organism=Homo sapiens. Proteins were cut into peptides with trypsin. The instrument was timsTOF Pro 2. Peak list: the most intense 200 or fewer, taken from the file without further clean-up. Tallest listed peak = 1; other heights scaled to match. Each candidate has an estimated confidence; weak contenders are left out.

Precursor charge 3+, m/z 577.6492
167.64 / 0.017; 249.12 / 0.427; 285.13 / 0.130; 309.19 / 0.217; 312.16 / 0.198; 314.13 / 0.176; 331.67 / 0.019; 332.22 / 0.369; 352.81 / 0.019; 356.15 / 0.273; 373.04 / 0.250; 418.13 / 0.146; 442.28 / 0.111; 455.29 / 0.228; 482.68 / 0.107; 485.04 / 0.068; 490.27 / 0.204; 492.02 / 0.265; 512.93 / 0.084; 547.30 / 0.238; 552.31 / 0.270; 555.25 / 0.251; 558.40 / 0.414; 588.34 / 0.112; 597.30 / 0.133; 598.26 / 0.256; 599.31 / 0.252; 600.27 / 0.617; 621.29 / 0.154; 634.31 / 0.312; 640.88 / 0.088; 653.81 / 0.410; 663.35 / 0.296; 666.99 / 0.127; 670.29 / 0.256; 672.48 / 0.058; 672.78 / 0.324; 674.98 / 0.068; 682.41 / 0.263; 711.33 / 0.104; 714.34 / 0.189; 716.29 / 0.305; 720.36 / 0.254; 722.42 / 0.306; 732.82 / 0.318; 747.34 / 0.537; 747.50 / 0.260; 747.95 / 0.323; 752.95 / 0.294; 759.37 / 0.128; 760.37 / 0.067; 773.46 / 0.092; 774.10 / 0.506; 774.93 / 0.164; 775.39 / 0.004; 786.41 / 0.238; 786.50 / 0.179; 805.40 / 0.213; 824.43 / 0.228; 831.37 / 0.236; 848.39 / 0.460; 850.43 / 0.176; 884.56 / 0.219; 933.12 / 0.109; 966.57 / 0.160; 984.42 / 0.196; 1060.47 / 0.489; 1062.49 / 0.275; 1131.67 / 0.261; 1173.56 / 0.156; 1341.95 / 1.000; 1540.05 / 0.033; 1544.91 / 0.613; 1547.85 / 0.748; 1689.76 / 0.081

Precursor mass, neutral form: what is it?
The value is 1729.926 Da, the product of (m/z − 1.00728) and 3.

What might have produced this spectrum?
GEYIHFTPDLLLGKK
Certainty: confident, 99%
Also possible: none found

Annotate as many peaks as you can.
314.13 internal-TPD; 332.22 y3; 442.28 y8++; 455.29 internal-DLLL; 558.40 y5; 600.27 b5; 682.41 y12-H2O++; 747.34 b6; 786.50 y7; 848.39 b7; 1060.47 b9; 1131.67 y10; 1173.56 b10; 1544.91 y13